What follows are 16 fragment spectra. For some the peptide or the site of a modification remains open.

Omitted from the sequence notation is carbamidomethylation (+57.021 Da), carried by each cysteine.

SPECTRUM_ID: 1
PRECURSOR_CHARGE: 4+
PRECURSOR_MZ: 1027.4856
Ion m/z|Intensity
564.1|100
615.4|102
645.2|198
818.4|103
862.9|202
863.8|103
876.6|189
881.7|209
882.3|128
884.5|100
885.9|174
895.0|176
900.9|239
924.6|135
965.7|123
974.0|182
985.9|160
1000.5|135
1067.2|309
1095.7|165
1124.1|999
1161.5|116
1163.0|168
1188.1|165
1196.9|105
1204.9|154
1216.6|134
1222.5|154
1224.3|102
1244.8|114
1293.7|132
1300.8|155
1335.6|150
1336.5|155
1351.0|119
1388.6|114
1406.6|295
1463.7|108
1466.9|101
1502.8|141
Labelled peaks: no assignments
Putative IDs: unidentified

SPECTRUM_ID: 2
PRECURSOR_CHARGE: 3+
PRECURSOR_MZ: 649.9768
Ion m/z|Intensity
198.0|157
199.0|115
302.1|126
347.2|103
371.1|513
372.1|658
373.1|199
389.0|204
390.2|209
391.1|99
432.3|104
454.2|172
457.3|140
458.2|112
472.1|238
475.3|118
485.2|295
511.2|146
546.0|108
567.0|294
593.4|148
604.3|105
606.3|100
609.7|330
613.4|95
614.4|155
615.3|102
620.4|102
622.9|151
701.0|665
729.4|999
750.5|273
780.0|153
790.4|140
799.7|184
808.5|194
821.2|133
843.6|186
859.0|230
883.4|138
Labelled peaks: no assignments
Putative IDs: none found

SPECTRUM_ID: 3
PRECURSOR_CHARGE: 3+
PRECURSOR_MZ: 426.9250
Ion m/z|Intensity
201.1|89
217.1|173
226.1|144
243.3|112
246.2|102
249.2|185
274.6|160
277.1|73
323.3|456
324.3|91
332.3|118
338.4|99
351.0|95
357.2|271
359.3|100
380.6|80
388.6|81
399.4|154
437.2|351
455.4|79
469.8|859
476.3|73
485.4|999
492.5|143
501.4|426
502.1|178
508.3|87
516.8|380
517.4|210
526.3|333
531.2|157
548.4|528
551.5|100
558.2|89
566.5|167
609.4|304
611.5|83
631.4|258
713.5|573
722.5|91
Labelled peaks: y4 = 485.4 | y4^2+ = 243.3 | y6 = 713.5 | y6^2+ = 357.2 | y8^2+ = 469.8 | y9^2+ = 526.3 | b5 = 566.5 | b6^2+ = 332.3 | b8-H2O^2+ = 437.2 | b6-H2O^2+ or b3-H2O = 323.3
Putative IDs:
#1 QVLPQPMPIKK (confidence 85%)
#2 none of these (confidence 15%)
Modified residues: none

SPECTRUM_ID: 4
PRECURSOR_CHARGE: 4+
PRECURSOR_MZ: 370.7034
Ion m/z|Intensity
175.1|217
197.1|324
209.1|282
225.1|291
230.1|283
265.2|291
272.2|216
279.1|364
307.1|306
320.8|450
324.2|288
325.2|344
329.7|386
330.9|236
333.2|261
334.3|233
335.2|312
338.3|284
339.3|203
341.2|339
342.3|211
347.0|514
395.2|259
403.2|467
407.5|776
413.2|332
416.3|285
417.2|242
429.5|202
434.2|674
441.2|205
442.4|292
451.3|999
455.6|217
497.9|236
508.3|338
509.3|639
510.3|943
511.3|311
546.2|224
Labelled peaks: no assignments
Putative IDs: no confident match

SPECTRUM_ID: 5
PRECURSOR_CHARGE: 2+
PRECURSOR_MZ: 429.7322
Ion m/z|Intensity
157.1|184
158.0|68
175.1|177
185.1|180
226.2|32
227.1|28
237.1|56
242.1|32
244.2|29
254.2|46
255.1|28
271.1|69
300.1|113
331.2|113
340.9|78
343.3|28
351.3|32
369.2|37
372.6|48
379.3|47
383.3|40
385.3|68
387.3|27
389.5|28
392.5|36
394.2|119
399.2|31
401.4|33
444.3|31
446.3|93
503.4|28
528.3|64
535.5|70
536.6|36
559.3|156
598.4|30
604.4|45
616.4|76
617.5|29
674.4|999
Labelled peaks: y3 = 331.2 | y4 = 446.3 | y5 = 559.3 | y6 = 674.4 | y7^2+ = 394.2 | b2 = 185.1 | b3 = 300.1 | b5 = 528.3 | a2 = 157.1
Putative IDs:
#1 ALDLDPSK (confidence 85%)
#2 none of these (confidence 15%)
Modified residues: none

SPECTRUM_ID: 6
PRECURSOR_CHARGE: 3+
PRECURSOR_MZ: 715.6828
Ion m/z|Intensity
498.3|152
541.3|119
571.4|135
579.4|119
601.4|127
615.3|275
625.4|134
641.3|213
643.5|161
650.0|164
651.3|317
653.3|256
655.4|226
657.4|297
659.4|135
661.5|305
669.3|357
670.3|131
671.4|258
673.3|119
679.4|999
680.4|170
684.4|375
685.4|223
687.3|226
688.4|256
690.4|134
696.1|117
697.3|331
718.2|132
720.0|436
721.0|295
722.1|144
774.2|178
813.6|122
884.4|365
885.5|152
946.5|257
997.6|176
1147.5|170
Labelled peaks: no assignments
Putative IDs: no reliable match

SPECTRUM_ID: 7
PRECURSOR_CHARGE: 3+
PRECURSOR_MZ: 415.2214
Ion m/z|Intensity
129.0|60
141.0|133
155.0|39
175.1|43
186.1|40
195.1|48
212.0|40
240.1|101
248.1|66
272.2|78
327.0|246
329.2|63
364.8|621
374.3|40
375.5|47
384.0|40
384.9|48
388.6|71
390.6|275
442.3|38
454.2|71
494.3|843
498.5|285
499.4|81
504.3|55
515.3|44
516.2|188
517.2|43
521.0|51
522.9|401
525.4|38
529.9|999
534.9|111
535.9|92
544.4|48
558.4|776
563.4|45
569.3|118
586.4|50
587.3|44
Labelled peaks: y1 = 175.1 | y5 = 516.2 | b6 = 586.4 | b8^2+ = 364.8 | y5 M+1 = 517.2
Putative IDs:
#1 SPVTNSAAAGGRR (confidence 40%)
#2 QEQEAARKQR (confidence 10%)
#3 none of these (confidence 50%)
The evidence is split between these peptides.

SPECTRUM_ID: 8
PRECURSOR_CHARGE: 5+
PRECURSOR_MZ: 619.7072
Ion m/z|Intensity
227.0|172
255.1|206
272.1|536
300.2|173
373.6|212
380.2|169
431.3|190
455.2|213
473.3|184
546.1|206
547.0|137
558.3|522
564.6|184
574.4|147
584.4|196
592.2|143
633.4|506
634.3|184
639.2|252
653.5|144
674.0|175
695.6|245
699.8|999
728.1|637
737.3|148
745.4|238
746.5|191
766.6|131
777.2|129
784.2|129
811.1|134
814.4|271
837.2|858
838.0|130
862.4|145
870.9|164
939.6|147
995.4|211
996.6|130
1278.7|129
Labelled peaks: y3 = 431.3 | y5 = 633.4 | y6 = 746.5 | y14^2+ = 837.2 | y14^3+ = 558.3 | y22^3+ = 870.9 | b2 = 300.2 | a2 = 272.1 | y5 M+1 = 634.3
Putative IDs:
#1 WINAGHEEDELKPFVEPELDISDQKR (confidence 90%)
Modified residues: none

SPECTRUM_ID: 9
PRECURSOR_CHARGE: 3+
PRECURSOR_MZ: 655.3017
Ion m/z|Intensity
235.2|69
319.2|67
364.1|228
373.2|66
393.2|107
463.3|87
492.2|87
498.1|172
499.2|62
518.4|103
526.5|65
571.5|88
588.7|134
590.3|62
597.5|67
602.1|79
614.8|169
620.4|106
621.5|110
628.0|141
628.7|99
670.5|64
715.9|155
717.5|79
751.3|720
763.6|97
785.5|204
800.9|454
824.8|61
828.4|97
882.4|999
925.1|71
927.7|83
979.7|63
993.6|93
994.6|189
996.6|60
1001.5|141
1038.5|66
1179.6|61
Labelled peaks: y3 = 373.2 | y7 = 785.5 | y7^2+ = 393.2 | y9 = 1001.5 | y12^2+ = 715.9 | y13^2+ = 751.3 | y14^2+ = 800.9 | y15^2+ = 882.4 | y15^3+ = 588.7 | b3 = 364.1 | b4 = 463.3 | b10 = 1179.6 | b10^2+ = 590.3 | b16^2+ = 925.1 | y6-H2O = 670.5 | y9-H2O^2+ = 492.2
Putative IDs:
#1 SLYVAEYHSEPAEDEKP (confidence 98%)
Modified residues: none

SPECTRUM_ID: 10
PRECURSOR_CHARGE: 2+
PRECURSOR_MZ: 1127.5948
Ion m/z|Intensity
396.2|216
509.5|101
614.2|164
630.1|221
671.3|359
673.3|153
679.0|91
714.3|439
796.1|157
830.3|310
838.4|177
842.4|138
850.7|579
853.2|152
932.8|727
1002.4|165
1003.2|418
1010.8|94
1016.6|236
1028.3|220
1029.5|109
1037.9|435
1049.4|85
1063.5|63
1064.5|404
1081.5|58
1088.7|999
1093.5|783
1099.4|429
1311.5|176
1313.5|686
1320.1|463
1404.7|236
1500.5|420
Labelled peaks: no assignments
Putative IDs: no peptide assigned

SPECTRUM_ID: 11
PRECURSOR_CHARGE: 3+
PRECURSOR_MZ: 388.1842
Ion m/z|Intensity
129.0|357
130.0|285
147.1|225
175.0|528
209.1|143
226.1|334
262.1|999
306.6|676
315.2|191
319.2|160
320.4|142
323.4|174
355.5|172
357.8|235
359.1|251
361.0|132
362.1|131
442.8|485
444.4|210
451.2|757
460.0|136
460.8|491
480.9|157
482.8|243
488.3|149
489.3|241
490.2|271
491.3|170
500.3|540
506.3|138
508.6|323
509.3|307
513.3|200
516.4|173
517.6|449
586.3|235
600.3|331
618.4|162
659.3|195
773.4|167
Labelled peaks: no assignments
Putative IDs: not identified

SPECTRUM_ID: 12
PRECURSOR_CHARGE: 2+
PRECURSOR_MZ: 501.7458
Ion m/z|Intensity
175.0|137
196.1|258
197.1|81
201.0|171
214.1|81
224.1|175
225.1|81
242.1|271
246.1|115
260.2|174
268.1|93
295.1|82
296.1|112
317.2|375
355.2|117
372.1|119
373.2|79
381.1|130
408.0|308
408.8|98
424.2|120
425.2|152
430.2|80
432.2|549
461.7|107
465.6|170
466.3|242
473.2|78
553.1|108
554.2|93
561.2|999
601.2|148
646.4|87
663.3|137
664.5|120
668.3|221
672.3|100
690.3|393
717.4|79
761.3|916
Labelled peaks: y1 = 175.0 | y2 = 246.1 | y3 = 317.2 | y4 = 432.2 | y5 = 561.2 | y6 = 690.3 | y7 = 761.3 | y7^2+ = 381.1 | b2 = 242.1 | y6-H2O = 672.3 | b2-H2O = 224.1 | b3-H2O = 295.1 | b3-NH3 = 296.1 | b4-H2O = 424.2 | b4-NH3 = 425.2 | b6-H2O = 668.3 | a2 = 214.1
Putative IDs:
#1 QLAEEDAAR (confidence 99%)
Modified residues: none

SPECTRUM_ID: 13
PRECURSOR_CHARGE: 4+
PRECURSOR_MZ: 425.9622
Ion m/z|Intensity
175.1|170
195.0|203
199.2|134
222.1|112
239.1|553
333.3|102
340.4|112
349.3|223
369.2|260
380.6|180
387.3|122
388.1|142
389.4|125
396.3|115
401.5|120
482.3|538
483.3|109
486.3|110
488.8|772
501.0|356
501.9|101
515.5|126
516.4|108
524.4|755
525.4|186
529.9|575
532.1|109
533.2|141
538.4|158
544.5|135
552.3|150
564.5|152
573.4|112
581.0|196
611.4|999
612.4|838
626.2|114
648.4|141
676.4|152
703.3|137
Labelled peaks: y8^2+ = 488.8 | y9^2+ = 538.4 | b5 = 626.2
Putative IDs:
#1 IMHDEVSETENIRK (confidence 80%)
#2 none of these (confidence 20%)

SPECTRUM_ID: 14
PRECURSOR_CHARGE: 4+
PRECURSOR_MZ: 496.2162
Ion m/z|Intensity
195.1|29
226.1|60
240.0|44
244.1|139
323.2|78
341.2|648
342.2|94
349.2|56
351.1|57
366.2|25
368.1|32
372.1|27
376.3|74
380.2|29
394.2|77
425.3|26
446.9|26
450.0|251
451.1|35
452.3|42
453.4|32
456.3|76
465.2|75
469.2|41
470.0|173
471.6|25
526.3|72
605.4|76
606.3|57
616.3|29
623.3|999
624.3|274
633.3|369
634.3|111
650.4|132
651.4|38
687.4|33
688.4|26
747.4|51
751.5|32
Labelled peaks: no assignments
Putative IDs: unassigned

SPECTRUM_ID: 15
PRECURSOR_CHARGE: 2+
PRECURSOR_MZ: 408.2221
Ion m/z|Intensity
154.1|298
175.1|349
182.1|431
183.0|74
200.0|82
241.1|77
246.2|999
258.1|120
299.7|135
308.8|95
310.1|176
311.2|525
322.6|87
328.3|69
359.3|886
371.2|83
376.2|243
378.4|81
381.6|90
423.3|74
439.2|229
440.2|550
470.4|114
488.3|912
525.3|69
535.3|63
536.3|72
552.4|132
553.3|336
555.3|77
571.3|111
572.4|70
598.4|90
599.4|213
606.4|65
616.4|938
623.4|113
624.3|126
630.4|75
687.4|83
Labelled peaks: y1 = 175.1 | y2 = 246.2 | y3 = 359.3 | y4 = 488.3 | y5 = 616.4 | y5^2+ = 308.8 | y6 = 687.4 | b2 = 200.0 | b3 = 328.3 | y5-NH3 = 599.4 | b2-H2O = 182.1 | b3-H2O = 310.1 | b3-NH3 = 311.2 | b4-H2O = 439.2 | b4-NH3 = 440.2 | b5-H2O = 552.4 | b5-NH3 = 553.3 | b6-H2O = 623.4 | b6-NH3 = 624.3
Putative IDs:
#1 QAQELAR (confidence 95%)
Modified residues: none

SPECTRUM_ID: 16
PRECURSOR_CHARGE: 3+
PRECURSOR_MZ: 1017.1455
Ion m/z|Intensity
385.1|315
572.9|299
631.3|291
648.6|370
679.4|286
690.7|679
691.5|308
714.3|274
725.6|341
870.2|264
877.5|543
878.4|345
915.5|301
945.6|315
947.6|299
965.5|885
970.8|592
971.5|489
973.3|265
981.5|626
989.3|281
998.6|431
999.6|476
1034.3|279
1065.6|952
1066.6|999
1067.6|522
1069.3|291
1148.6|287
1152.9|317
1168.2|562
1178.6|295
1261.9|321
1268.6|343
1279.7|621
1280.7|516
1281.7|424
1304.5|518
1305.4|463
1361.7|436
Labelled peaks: no assignments
Putative IDs: none found

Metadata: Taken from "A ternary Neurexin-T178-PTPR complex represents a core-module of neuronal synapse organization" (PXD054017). Species listed for the study: Mus musculus and Rattus norvegicus. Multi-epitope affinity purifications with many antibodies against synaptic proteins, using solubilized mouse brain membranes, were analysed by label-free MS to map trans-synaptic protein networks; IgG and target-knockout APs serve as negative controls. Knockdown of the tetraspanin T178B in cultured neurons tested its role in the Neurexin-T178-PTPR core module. Sample details: material: brain membrane fraction; treatment: affinity purification with anti-NRX1A; method: Orbitrap Elite, CID top10. Proteins were subjected to digestion with trypsin. The fragment scans are low resolution (about ±0.5 m/z).